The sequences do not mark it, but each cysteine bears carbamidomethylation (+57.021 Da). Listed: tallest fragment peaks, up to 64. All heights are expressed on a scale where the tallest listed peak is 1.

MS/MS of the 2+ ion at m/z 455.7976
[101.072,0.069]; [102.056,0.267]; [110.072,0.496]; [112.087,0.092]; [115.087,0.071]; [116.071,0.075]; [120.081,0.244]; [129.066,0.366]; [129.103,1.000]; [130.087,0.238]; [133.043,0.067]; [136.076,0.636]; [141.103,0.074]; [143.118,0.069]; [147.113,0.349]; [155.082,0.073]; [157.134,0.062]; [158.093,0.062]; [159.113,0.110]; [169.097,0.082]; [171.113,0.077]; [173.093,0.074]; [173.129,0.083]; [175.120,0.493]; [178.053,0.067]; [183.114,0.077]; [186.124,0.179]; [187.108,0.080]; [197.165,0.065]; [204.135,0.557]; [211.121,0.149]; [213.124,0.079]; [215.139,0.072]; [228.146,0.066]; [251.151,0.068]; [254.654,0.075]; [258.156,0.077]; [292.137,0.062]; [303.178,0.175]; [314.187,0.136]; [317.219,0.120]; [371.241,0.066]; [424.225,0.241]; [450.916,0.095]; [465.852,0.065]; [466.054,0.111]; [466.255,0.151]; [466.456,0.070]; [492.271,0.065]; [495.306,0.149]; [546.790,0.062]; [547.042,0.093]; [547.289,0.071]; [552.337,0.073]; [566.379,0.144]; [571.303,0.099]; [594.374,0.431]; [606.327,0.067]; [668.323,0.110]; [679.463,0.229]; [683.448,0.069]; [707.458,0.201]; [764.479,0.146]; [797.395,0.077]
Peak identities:
- 147.113: y1
- 204.135: y2
- 317.219: y3
- 683.448: y7
- 228.146: b2
- 495.306: b5
- 594.374: b6
- 707.458: b7
- 764.479: b8
- 129.103: y1-H2O
- 130.087: y1-NH3
- 186.124: y2-H2O
- 187.108: y2-NH3
- 211.121: b2-NH3
- 566.379: a6
- 679.463: a7
- 112.087: R-NH3 immonium
Sequence: ARPGIVIGK
Assignment confidence: 0.99
Modifications: none
Chemical formula: C41H75N13O10
Calculated mass: 909.5760 Da
Precursor error: +5.1 ppm
Intensity explained: 41%
Neutral mass: 909.581 Da
Cleavage: one end was not made by the enzyme
Residues whose order the peaks leave open: A1-R2, P3-I5

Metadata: Proteins were subjected to digestion with trypsin. Instrument = Q Exactive; fragmentation = HCD.